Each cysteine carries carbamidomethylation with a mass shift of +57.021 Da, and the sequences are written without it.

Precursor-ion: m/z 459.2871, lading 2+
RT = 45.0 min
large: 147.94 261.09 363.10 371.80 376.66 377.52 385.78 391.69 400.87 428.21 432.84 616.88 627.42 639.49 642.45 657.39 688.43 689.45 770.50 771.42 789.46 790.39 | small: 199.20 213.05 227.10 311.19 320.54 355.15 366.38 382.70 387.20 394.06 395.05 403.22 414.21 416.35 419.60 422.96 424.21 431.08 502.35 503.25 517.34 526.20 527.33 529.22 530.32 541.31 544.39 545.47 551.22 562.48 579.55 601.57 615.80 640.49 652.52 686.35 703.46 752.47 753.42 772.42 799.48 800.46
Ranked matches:
  KTSVKLLE	99%
Monoisotopic mass: 916.5593 Da; Error: +0.3 ppm; Bonds covered: 6 of 7; Stretches of unproven order: S3-V4
Interpreted peaks: 147.94 [y1 +E], 261.09 [y2 +L], 502.35 [y4 +KL], 688.43 [y6 +SV], 789.46 [y7 +T], 544.39 [b5], 657.39 [b6 +L], 770.50 [b7 +L], 385.78 [b7++], 213.05 [b2-NH3], 752.47 [b7-H2O], 689.45 [y6 isotope], 790.39 [y7 isotope]

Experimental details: The origin of the sample is Schizosaccharomyces pombe OY26. Conditions of this sample: strain: oy26; material: whole cell lysate; extract: in-gel digest with GluC. The peptides result from digestion with Glu-C. Which instrument and fragmentation? LTQ Orbitrap Elite and CID. Fragment tolerance: 0.5 m/z.